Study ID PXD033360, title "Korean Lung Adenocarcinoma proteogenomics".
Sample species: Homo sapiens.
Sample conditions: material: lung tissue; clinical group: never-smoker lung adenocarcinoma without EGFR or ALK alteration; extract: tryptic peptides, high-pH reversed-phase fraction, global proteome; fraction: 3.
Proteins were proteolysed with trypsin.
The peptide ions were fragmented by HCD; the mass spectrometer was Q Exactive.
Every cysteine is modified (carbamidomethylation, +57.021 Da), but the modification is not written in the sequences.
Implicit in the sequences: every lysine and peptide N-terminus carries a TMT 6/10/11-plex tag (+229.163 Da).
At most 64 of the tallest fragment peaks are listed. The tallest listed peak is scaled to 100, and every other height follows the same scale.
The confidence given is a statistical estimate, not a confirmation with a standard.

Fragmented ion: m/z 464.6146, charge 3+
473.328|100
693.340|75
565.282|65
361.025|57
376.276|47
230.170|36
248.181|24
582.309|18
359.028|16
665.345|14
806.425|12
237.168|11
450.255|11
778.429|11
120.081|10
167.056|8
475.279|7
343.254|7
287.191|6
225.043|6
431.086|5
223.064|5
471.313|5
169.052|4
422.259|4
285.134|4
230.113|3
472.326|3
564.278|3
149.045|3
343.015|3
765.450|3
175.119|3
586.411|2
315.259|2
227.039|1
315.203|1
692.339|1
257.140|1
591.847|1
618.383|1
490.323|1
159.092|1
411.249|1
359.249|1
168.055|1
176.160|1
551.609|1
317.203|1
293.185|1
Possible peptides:
* GYDQIIPK, probability 0.99
Mass error: -0.4 ppm
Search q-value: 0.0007
Protein match: Protein O-glucosyltransferase 1 (POGLUT1, Q8NBL1)
Precursor neutral mass: 1390.822 Da
Order not fixed by the main ion series: none
Peak assignments:
- 376.276: y1
- 473.328: y2
- 237.168: y2 2+
- 586.411: y3
- 287.191: b1
- 450.255: b2
- 565.282: b3
- 693.340: b4
- 806.425: b5
- 359.249: y1-NH3
- 422.259: a2
- 665.345: a4
- 778.429: a5
- 230.170: intact tag